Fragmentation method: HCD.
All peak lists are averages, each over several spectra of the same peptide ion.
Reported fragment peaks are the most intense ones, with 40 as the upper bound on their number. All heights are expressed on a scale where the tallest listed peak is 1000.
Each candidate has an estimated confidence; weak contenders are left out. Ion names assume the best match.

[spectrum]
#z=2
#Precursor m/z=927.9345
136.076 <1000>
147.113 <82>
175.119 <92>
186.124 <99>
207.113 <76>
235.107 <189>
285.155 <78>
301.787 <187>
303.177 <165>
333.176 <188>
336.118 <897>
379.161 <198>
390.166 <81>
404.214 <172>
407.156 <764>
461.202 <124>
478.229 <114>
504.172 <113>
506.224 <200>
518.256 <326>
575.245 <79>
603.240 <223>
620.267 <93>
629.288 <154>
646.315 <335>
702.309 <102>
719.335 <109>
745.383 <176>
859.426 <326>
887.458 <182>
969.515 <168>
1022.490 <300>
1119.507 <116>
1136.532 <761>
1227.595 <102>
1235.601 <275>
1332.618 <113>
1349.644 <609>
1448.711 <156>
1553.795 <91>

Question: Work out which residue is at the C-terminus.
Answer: That is lysine (K).

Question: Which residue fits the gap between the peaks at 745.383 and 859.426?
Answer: The difference is 114.043, which corresponds to asparagine (N), residue mass 114.043.

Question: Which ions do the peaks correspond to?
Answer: 136.076 imm. Y | 147.113 y1 | 207.113 YA-CO internal | 235.107 YA internal | 285.155 AVN internal | 333.176 y3 | 336.118 b3 | 379.161 a4 | 404.214 y4 | 407.156 b4 | 478.229 a5 | 506.224 b5 | 518.256 y5 | 603.240 b6-NH3 | 620.267 b6 | 629.288 y6-NH3 | 646.315 y6 | 702.309 b7-NH3 | 719.335 b7 | 745.383 y7 | 859.426 y8 | 1022.490 y9 | 1119.507 y10-NH3 | 1136.532 y10 | 1235.601 y11 | 1332.618 y12-NH3 | 1349.644 y12 | 1448.711 y13

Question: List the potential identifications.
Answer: {"GDYAVNVNYNVQNAGEK": "99%"}